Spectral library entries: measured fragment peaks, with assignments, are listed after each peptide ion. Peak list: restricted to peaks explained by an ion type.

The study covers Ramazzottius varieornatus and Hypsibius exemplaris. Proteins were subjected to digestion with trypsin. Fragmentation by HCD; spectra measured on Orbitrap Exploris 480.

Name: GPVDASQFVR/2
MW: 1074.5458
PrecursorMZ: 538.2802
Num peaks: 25
120.0814 2 Imm-F
127.0865 56 a2
155.0814 73 b2
159.0765 1 int AS
169.1334 11 int PV-CO
175.1190 11 y1
197.1283 5 int PV
226.1550 11 a3
236.1396 3 b3-H2O
254.1501 9 b3
274.1884 2 y2
312.1555 5 int PVD
369.1764 7 b4
404.2273 2 y3-NH3
421.2543 4 y3
440.2146 2 b5
509.7686 5 y9(2+)
529.2783 2 parent-H2O(2+)
549.3156 5 y4
636.3462 26 y5
707.3827 35 y6
805.3884 2 y7-NH3
822.4106 100 y7
903.4679 2 y8-H2O
921.4795 40 y8
How sure: 0.99

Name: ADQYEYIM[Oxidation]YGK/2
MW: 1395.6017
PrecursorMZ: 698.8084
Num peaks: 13
159.0758 37 a2
187.0700 39 b2
204.1351 43 y2
315.1294 93 b3
367.1985 78 y3
514.2311 92 y4
596.7709 48 y9-H2O(2+)
627.3198 55 y5
726.3839 39 y6-CH4SO
790.3783 76 y6
919.4266 73 y7
1018.4941 49 y8-CH4SO
1082.4863 100 y8
How sure: 0.99

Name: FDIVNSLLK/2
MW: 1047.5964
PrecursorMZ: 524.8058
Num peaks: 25
120.0807 100 Imm-F
129.1018 3 y1-H2O
130.0861 3 y1-NH3
147.1128 8 y1
185.1649 7 int IV-CO
201.1241 4 int SL
213.1599 3 int IV
214.1188 3 int VN
235.1075 27 a2
260.1974 7 y2
263.1025 39 b2
283.1421 3 int VNS-H2O
297.1583 2 int NSL-H2O
301.1509 3 int VNS
315.1660 8 int NSL
327.2052 2 int IVN
373.2850 2 y3
376.1897 4 b3
414.2377 5 int IVNS
428.2518 4 int NSLL
460.3162 5 y4
574.3556 24 y5
673.4236 41 y6
786.5079 36 y7
901.5342 33 y8
How sure: 0.99